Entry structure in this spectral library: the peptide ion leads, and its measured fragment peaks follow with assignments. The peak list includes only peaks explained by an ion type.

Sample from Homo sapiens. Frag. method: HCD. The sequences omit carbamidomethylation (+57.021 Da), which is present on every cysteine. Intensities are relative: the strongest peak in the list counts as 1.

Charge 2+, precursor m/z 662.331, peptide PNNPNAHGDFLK
120.082, 0.05 = immonium F
129.104, 0.21 = y1-H2O
130.087, 0.15 = y1-NH3
147.114, 0.33 = y1
184.110, 0.16 = a2
212.105, 0.93 = b2
229.096, 0.07 = internal NN
260.199, 0.11 = y2
298.155, 0.14 = a3
309.123, 0.15 = b3-NH3
326.148, 0.68 = b3
407.268, 0.21 = y3
459.203, 0.11 = b9^2
499.761, 0.22 = y9^2
532.735, 0.06 = b10^2
556.786, 0.15 = y10^2
579.319, 0.28 = y5
580.766, 0.05 = b11-NH3^2
605.288, 0.05 = y11-NH3^2
608.292, 0.04 = b6
613.809, 0.16 = y11^2
653.819, 0.30 = parent-NH3^2
716.377, 0.26 = y6
745.339, 0.05 = b7
787.422, 0.20 = y7
901.466, 0.12 = y8
917.400, 0.11 = b9
998.513, 1.00 = y9
1064.464, 0.06 = b10
1095.551, 0.05 = y10-NH3
1112.554, 0.26 = y10
1177.544, 0.06 = b11
1178.549, 0.07 = b11 13C
1226.612, 0.10 = y11
How sure: secure

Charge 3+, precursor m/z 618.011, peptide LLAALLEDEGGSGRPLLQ
130.050, 0.30 = y1-NH3
147.076, 0.37 = y1
157.133, 0.05 = internal LA-CO
183.149, 0.04 = internal PL-CO
185.128, 0.12 = internal LA
199.180, 1.00 = a2
211.144, 0.09 = internal PL
227.175, 0.59 = b2
243.133, 0.08 = y2-NH3
245.077, 0.10 = internal ED
256.166, 0.23 = internal LAA
260.160, 0.13 = y2
298.212, 0.21 = b3
341.255, 0.11 = a4
369.248, 0.31 = b4
454.341, 0.14 = a5
470.297, 0.13 = y4
482.334, 0.20 = b5
595.419, 0.04 = b6
683.424, 0.18 = y6
770.452, 0.12 = y7
827.470, 0.21 = y8
866.485, 0.04 = y9-H2O
884.490, 0.41 = y9
1013.536, 0.04 = y10
1111.539, 0.11 = y11-NH3
1128.562, 0.13 = y11
How sure: secure